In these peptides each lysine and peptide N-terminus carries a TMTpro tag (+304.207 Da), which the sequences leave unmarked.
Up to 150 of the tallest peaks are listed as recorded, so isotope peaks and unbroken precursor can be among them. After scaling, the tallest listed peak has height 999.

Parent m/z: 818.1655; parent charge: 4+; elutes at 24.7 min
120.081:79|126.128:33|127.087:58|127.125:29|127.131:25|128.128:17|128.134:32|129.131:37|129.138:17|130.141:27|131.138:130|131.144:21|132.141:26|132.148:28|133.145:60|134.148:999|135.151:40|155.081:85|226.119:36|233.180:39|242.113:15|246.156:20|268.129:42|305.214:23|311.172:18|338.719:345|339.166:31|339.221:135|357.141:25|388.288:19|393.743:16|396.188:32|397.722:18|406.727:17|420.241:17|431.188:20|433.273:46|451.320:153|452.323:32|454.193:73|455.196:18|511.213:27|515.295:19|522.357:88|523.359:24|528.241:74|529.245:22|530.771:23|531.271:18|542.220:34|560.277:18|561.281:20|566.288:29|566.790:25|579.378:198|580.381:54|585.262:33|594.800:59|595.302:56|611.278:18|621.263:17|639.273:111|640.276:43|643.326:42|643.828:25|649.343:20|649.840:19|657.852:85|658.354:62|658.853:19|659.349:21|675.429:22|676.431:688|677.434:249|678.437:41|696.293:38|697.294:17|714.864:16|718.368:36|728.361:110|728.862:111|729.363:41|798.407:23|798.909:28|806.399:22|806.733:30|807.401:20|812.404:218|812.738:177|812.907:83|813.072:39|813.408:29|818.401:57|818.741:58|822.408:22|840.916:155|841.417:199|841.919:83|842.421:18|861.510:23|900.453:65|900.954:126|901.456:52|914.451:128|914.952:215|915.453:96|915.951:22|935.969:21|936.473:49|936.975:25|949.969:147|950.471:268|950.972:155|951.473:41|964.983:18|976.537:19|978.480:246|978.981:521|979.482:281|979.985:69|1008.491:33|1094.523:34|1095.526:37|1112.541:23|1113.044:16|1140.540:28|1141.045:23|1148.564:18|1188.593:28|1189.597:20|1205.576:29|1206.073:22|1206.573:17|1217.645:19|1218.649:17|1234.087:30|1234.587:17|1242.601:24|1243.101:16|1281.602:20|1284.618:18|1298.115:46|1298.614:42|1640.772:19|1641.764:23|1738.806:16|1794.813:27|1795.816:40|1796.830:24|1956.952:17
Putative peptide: GAP(ox)GDRGEAGPP(ox)GPAGFAGPP(ox)GADGQPGAK (leaning)
Observed mass: 3268.633 Da
Matched peaks:
imm(F): 120.081
tag reporter: 126.128
GP-28 internal: 127.087
tag reporter: 127.125
tag reporter: 127.131
tag reporter: 128.128
tag reporter: 128.134
tag reporter: 129.131
tag reporter: 129.138
tag reporter: 130.141
tag reporter: 131.138
tag reporter: 131.144
tag reporter: 132.141
tag reporter: 132.148
tag reporter: 133.145
tag reporter: 134.148
tag reporter: 135.151
GP internal: 155.081
QP internal: 226.119
AP(ox)G internal: 242.113
GPP(ox) internal: 268.129
intact tag: 305.214
y(4)^2+: 338.719
AGPP(ox) internal: 339.166
y(4)^2+ iso1: 339.221
AP(ox)GD internal: 357.141
P(ox)GPAG internal: 396.188
b(2): 433.273
y(1): 451.320
y(1) iso1: 452.323
PP(ox)GAD internal: 454.193
PP(ox)GAD internal iso1: 455.196
PP(ox)GADG internal: 511.213
y(2): 522.357
y(2) iso1: 523.359
b(8)^2+: 530.771
b(8)^2+ iso1: 531.271
P(ox)GADGQ internal: 542.220
b(9)^2+: 566.288
b(9)^2+ iso1: 566.790
y(3): 579.378
y(3) iso1: 580.381
b(10)^2+: 594.800
b(10)^2+ iso1: 595.302
b(11)^2+: 643.326
b(11)^2+ iso1: 643.828
y(11)-17^2+: 649.343
y(11)-17^2+ iso1: 649.840
y(11)^2+: 657.852
y(11)^2+ iso1: 658.354
y(11)^2+ iso2: 658.853
y(11)^2+ iso3: 659.349
y(4): 676.431
y(4) iso1: 677.434
y(4) iso2: 678.437
b(5): 718.368
b(13)^2+: 728.361
b(13)^2+ iso1: 728.862
b(13)^2+ iso2: 729.363
b(15)^2+: 812.404
b(15)^2+ iso1: 812.907
b(15)^2+ iso2: 813.408
b(16)^2+: 840.916
b(16)^2+ iso1: 841.417
b(16)^2+ iso2: 841.919
b(16)^2+ iso3: 842.421
y(6): 861.510
b(17)^2+: 914.451
b(17)^2+ iso1: 914.952
b(17)^2+ iso2: 915.453
b(17)^2+ iso3: 915.951
y(18)^2+: 936.473
y(18)^2+ iso1: 936.975
b(18)^2+: 949.969
b(18)^2+ iso1: 950.471
b(18)^2+ iso2: 950.972
b(18)^2+ iso3: 951.473
y(7): 976.537
b(19)^2+: 978.480
b(19)^2+ iso1: 978.981
b(19)^2+ iso2: 979.482
b(19)^2+ iso3: 979.985
b(10): 1188.593
b(10) iso1: 1189.597
y(10): 1217.645
y(10) iso1: 1218.649

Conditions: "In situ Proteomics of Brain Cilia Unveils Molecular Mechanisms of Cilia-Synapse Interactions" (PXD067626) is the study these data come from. The specimen is from Mus musculus. The sample: extract: streptavidin-enriched biotinylated proteins; fraction: fraction 4. Proteins were digested with trypsin. Precursor fragmentation: HCD.